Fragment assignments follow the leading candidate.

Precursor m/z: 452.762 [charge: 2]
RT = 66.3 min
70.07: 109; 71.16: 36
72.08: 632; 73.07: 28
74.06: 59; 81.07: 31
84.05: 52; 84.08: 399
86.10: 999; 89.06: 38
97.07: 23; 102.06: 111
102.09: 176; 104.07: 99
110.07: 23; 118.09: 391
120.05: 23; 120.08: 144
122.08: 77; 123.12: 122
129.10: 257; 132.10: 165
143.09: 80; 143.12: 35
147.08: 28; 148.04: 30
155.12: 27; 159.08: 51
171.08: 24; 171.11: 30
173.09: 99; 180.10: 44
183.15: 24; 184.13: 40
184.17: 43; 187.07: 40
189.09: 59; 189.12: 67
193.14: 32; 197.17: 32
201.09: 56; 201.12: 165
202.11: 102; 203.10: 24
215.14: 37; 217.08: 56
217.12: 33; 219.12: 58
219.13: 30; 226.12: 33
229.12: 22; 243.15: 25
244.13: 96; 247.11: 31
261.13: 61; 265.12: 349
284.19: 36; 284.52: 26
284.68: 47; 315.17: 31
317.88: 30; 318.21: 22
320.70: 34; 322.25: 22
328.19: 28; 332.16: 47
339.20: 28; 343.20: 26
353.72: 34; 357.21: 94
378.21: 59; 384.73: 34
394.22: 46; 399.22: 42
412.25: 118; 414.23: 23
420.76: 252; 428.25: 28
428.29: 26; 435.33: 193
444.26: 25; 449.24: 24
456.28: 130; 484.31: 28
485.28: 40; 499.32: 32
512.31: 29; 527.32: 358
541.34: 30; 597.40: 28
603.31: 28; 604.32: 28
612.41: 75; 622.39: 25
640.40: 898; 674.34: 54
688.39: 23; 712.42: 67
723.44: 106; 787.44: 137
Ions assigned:
72.08  imm V
84.08  imm K-NH3
86.10  imm L/I
118.09  y1
143.12  internal VA-CO
171.11  internal VA
201.12  y2-CH4SO
226.12  b2-H2O
229.12  internal DI
244.13  b2
247.11  y2-H2O
261.13  internal LM[Oxidation]
265.12  y2
320.70  b6^2+
328.19  internal DIV
332.16  internal ALM[Oxidation]
339.20  b3-H2O
357.21  b3
378.21  y3
394.22  b7^2+
399.22  internal DIVA
420.76  prec-CH4SO^2+
449.24  y4
456.28  b4
484.31  y5-CH4SO
499.32  a5
527.32  b5
597.40  y6-CH4SO
612.41  a6
622.39  b6-H2O
640.40  b6
712.42  y7-CH4SO
723.44  b7-CH4SO
787.44  b7
Candidate peptides:
1. KDIVALM[Oxidation]V - very strong, 99%
Mods: oxidation on M7
Formula: C40H73N9O12S
Monoisotopic mass: 903.5099 Da
Share of listed intensity explained: 61%
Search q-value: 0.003
Taxon: Homo sapiens
Neutral mass: 903.509 Da

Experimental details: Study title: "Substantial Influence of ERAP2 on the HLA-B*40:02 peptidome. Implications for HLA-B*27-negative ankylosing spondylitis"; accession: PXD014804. The sample under study is from Homo sapiens. The sample: strain: HMy2.C1R transfected with HLA-B*40:02; material: B lymphoblastoid cells; extract: HLA class I-bound peptides (W6/32 immunoaffinity, acid elution). No enzymatic digestion preceded the measurement of these peptides. MS/MS on Q Exactive, fragmentation by HCD.